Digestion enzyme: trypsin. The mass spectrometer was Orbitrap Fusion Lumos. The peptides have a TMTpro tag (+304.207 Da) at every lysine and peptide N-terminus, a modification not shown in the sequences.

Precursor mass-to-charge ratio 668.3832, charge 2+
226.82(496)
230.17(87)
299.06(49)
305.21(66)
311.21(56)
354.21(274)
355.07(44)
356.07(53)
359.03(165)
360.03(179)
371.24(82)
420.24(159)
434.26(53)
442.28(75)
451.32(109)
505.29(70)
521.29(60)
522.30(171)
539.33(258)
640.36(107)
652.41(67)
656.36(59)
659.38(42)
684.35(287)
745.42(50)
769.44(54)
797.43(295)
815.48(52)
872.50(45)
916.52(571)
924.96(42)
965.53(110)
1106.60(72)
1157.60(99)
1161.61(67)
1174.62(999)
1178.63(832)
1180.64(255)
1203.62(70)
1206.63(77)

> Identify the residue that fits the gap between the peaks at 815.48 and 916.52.
It works out to 101.04, which fits threonine (T) (residue mass 101.05).

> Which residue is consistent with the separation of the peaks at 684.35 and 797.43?
The match is leucine or isoleucine (L/I): gap 113.08, residue mass 113.08.

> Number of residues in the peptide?
The peptide has 9 residues.

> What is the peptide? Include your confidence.
DTYIPAPVR (confidence 99%)

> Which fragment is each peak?
  305.21 whole tag
  354.21 y3-NH3
  371.24 y3
  420.24 b1
  442.28 y4
  521.29 b2
  522.30 y5-NH3
  539.33 y5
  652.41 y6
  656.36 a3
  659.38 parent-H2O²⁺
  684.35 b3
  769.44 a4
  797.43 b4
  815.48 y7
  916.52 y8
  965.53 b6

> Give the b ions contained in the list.
b1, b2, b3, b4 and b6.